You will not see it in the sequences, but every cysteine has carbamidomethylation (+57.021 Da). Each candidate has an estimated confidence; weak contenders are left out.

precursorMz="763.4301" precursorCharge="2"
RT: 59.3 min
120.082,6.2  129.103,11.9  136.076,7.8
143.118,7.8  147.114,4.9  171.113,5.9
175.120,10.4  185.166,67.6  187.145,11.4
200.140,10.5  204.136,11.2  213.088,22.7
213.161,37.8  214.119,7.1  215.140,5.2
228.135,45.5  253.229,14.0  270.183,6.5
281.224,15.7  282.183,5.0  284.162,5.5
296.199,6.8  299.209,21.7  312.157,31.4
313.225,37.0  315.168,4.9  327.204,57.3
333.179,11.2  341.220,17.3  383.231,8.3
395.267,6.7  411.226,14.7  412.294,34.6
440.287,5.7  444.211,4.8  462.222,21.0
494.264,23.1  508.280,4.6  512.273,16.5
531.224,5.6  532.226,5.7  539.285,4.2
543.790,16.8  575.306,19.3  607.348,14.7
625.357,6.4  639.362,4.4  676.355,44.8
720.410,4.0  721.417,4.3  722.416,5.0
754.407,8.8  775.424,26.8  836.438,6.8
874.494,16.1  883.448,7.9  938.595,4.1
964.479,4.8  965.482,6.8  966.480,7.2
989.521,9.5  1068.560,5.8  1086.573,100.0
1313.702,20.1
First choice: VLGGLPDVVTIQ(+0.98)EGK
Reliability: near certain
Formula: C68H116N16O23
Mass error: +3.7 ppm
Intensity explained: 74%
Bond coverage: 13 of 14
From protein: Myomesin-1 (MYOM1, P52179)
Location: 1574-1588
Species: Homo sapiens
Observed mass: 1524.846 Da
Order not shown by the fragments: V1-L2
Explained peaks:
129.10 y1-H2O+
143.12 int. LG-CO
147.11 y1+
171.11 int. LG
185.17 a2+
187.15 int. TI-CO
204.14 y2+
213.09 int. PD
213.16 b2+
215.14 int. TI
228.14 int. LGG
270.18 b3+
299.21 a4+
312.16 int. PDV
315.17 y3-H2O+
327.20 b4+
333.18 y3+
341.22 int. LGGL
411.23 int. PDVV
412.29 a5+
440.29 b5+
444.21 y4-H2O+
462.22 y4+
512.27 int. PDVVT
543.79 y10++
575.31 y5+
625.36 int. PDVVTI
676.36 y6+
775.42 y7+
874.49 y8+
989.52 y9+
1068.56 y10-H2O+
1086.57 y10+
1313.70 y13+

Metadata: The biological source of the sample is Homo sapiens. Recorded for this sample: clinical group: histologically normal; time: adult; material: heart; extract: basic reversed-phase peptide fractionation; method: basic reversed-phase fractionation, LTQ Orbitrap Velos; fraction: 21. Protein cleavage by trypsin. Precursor fragmentation: HCD.